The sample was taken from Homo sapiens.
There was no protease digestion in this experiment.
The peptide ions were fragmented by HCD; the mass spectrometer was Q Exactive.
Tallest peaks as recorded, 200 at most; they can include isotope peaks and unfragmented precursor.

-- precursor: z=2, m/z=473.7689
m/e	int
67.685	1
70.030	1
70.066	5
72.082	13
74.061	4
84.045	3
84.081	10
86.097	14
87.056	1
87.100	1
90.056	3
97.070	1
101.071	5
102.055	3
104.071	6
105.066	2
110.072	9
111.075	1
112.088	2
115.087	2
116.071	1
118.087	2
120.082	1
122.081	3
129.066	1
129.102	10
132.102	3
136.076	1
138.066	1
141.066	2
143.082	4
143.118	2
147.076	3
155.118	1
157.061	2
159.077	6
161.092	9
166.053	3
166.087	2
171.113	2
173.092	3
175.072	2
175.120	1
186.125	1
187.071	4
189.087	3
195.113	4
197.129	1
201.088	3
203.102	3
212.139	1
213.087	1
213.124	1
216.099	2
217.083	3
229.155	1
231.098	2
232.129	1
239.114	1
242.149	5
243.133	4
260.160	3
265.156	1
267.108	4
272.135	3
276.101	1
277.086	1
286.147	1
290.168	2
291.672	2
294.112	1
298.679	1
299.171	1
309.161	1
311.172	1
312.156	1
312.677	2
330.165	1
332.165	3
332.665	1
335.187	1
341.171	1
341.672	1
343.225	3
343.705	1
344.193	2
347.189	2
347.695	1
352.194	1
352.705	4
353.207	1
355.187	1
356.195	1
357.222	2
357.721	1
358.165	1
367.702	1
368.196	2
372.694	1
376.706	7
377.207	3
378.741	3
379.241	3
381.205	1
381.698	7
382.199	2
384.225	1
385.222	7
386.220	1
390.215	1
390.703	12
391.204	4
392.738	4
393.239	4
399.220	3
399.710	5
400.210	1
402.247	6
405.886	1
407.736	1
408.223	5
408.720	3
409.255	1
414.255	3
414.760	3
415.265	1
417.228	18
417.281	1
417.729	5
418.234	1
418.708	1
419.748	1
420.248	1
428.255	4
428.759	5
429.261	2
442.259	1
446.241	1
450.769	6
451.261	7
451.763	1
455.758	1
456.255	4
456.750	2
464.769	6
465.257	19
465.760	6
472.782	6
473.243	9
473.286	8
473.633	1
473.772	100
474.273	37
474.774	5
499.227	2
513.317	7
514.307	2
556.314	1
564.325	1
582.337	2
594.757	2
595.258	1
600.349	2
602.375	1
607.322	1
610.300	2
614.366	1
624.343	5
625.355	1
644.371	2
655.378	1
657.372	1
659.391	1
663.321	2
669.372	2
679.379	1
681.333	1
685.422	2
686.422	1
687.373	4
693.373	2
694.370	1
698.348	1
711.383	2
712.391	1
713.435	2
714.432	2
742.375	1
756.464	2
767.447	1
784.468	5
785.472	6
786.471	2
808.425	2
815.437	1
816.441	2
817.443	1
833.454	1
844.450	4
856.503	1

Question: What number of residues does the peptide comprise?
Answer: Residue count: 8.

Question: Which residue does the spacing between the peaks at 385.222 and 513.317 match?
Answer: That is a gap of 128.095, so it matches lysine (K) (residue mass 128.095).

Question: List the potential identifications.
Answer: RDLKSSQL
Conf.: near certain, 98%

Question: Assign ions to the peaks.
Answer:
mz,ion
473.772,precursor 2+
474.273,precursor 2+ 13C
465.257,precursor-NH3 2+
86.097,imm(L/I)
84.081,imm(K-NH3)
385.222,b3
513.317,b4
464.769,precursor-H2O 2+
465.760,precursor-NH3 2+ 13C
399.710,b7-NH3 2+
101.071,imm(Q)
408.223,b7 2+
242.149,y2-H2O
474.774,precursor 2+ 13C2
687.373,b6
243.133,y2-NH3
272.135,b2
260.160,y2
408.720,b7 2+ 13C
132.102,y1
84.045,imm(Q-NH3)
399.220,b7-H2O 2+
368.196,b3-NH3
600.349,b5
669.372,b6-H2O
291.672,b5-H2O 2+
344.193,b6 2+
347.189,y3
357.222,a3
582.337,b5-H2O
112.088,imm(R-NH3)
815.437,b7
400.210,b7-NH3 2+ 13C
330.165,y3-NH3
335.187,b6-H2O 2+
87.100,imm(L/I) 13C

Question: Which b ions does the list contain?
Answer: b2, b3, b4, b5, b6 and b7.

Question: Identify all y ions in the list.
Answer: y1, y2 and y3.

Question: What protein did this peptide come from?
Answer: Class E basic helix-loop-helix protein 40 (BHLHE40, O14503), residues 164 to 171.